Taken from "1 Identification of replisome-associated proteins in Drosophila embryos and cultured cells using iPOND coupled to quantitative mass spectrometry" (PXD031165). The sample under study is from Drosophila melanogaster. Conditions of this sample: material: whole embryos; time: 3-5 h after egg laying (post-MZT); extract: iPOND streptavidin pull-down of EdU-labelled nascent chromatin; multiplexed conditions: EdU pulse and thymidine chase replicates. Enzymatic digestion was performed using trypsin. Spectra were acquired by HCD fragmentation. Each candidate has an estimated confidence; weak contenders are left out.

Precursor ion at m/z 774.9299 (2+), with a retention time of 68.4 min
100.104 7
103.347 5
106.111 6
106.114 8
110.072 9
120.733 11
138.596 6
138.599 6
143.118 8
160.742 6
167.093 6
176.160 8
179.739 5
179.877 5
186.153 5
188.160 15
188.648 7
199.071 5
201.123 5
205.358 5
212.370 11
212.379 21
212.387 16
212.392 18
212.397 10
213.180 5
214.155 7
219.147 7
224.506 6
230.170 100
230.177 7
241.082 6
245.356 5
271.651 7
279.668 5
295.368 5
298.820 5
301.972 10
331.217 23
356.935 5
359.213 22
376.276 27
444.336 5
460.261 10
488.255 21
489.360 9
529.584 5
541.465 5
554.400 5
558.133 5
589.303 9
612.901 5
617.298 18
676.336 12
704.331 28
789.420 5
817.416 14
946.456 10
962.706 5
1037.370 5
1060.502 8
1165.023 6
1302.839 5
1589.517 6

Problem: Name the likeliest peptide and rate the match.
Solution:
  [TMT6plex]-EEESLENIK[TMT6plex] (prob. 0.99)

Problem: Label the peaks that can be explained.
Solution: 230.170 cleaved tag; 331.217 a1+; 359.213 b1+; 376.276 y1+; 460.261 a2+; 488.255 b2+; 489.360 y2+; 589.303 a3+; 617.298 b3+; 676.336 a4+; 704.331 b4+; 789.420 a5+; 817.416 b5+; 946.456 b6+; 1060.502 b7+

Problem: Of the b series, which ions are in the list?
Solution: b1, b2, b3, b4, b5, b6 and b7.

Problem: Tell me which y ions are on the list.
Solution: y1 and y2.